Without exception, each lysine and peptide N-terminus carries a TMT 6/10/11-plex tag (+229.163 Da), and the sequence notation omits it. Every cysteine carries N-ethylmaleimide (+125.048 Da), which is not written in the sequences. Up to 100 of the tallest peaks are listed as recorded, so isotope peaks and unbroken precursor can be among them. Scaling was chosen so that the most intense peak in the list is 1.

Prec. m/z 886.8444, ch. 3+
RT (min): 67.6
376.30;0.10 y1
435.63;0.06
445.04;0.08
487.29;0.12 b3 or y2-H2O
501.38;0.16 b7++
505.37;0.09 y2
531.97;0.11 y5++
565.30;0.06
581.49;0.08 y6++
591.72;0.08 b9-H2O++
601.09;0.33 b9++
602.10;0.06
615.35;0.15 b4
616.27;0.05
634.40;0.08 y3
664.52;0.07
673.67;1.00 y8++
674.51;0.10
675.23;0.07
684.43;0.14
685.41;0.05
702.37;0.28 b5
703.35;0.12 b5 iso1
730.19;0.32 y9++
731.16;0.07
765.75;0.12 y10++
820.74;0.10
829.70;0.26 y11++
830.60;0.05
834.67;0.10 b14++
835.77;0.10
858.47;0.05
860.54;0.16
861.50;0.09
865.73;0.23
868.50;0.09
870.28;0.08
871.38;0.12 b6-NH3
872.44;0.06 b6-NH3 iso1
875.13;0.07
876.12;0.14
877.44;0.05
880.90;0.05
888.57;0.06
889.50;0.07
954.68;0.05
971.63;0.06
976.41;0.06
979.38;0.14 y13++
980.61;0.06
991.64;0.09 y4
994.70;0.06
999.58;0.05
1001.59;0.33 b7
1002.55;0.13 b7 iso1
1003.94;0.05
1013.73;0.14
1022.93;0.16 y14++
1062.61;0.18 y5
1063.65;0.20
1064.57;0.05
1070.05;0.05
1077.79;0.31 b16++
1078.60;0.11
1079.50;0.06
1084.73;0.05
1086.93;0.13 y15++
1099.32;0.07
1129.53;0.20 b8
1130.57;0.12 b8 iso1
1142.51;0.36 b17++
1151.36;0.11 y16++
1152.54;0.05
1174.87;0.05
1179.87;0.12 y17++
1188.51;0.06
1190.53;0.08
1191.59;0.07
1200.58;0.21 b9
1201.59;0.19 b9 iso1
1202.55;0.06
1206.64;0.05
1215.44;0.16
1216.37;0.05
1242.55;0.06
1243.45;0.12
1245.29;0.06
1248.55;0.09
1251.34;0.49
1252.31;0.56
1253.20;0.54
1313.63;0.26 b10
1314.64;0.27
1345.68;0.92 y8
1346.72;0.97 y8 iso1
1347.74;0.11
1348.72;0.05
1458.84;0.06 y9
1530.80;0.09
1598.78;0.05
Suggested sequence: AGEQSWIQALPSVAKEEK - 99%
Theoretical neutral mass: 2657.4997 Da
Protein match: D-glutamate cyclase, mitochondrial (Dglucy, Q8BH86)
Position in protein: 554-571
Species: Mus musculus
Precursor neutral mass: 2657.511 Da

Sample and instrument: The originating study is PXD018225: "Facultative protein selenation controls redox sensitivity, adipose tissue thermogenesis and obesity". Species sampled: Mus musculus. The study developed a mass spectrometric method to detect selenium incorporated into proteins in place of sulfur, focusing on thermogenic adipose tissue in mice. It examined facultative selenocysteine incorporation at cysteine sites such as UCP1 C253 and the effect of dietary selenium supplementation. Proteins were digested with trypsin. Mass spectrometer LTQ Orbitrap Velos, fragmentation CID. The fragment scans are low resolution (about ±0.5 m/z).